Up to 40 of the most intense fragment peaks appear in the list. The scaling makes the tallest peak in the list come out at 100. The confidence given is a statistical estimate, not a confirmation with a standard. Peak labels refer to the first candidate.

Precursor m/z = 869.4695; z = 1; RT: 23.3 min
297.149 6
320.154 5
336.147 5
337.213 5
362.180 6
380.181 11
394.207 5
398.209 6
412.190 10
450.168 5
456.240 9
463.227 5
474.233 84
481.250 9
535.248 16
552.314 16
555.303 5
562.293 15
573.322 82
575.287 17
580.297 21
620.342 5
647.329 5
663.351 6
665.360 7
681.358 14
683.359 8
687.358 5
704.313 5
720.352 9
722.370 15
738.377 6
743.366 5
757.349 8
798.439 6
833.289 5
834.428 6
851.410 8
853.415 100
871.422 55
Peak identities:
- y6, 573.322
- y8, 798.439
- b3, 297.149
- b4, 394.207
- b5, 481.250
- b6, 580.297
- b7, 681.358
- b8, 738.377
- y6-H2O, 555.303
- y7-H2O, 683.359
- b5-H2O, 463.227
- b6-H2O, 562.293
- b7-H2O, 663.351
- b8-H2O, 720.352
- a6, 552.314
Possible identities:
* APQPSVTGL (confident, 99%)
Elemental formula: C38H64N10O13
Precursor error: -3.7 ppm
Explained intensity: 34%
Bonds covered: 7 of 8
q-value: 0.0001
Protein match: FK506-binding protein 15 (FKBP15, Q5T1M5)
Protein positions: 426-434
Protein's organism: Homo sapiens
Neutral mass: 868.462 Da

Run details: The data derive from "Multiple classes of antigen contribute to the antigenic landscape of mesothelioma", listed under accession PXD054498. Organism: Homo sapiens. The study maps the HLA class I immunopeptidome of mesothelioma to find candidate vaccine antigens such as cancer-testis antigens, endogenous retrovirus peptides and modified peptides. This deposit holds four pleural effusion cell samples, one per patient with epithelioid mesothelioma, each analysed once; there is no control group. The sample: material: pleural effusion cells; clinical group: epithelioid malignant pleural mesothelioma; extract: HLA class I peptides (W6/32 immunoprecipitation). Digestion: none; peptides measured without protease treatment. The instrument used was Bruker Daltonics timsTOF series.